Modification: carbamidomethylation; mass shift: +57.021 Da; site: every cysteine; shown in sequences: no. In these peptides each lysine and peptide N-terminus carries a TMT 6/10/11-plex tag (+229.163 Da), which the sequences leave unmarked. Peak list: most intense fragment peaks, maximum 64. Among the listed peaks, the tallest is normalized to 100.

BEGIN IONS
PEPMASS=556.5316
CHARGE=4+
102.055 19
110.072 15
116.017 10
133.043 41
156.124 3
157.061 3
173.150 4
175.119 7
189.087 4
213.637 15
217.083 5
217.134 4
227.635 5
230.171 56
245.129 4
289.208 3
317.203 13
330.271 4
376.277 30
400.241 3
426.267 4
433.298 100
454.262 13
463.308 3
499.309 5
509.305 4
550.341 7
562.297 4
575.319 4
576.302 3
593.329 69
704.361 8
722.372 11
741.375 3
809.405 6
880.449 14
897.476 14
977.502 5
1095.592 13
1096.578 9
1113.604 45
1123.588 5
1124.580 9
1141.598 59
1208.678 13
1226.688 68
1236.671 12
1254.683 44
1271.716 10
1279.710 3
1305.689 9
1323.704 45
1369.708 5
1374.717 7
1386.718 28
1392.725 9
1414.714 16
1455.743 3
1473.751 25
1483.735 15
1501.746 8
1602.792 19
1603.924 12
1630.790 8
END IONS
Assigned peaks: 376.28 = y1; 433.30 = y2; 593.33 = y3; 722.37 = y4; 809.41 = y5; 317.20 = b1; 454.26 = b2; 227.64 = b2 2+; 741.38 = b5; 897.48 = b6; 1141.60 = b8; 1254.68 = b9; 1414.71 = b10; 1501.75 = b11; 1630.79 = b12; 575.32 = y3-H2O; 576.30 = y3-NH3; 704.36 = y4-H2O; 880.45 = b6-NH3; 977.50 = b7-NH3; 1123.59 = b8-H2O; 1124.58 = b8-NH3; 562.30 = b8-H2O 2+; 1236.67 = b9-H2O; 1483.74 = b11-H2O; 289.21 = a1; 426.27 = a2; 1113.60 = a8; 1226.69 = a9; 1386.72 = a10; 1473.75 = a11; 1602.79 = a12; 189.09 = internal SE-CO; 217.08 = internal SE; 217.13 = internal PF-CO; 245.13 = internal PF; 102.06 = Imm-E; 110.07 = Imm-H; 133.04 = Imm-C(cam); 230.17 = cleaved tag
Possible sequences:
1. SHTGERPFLCSECGK (confidence 99%)
Molecular formula: C88[13C]8H153N25[15N]2O29S2 | Precursor mass error: -0.2 ppm | Matched intensity: 80% | Taxon: Homo sapiens | Measured neutral mass: 2222.097 Da

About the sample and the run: Material from Homo sapiens was analysed. Enzyme used for proteolysis: trypsin. Spectra from Q Exactive HF-X. Charge deconvolution was applied to those fragments whose charge was readable.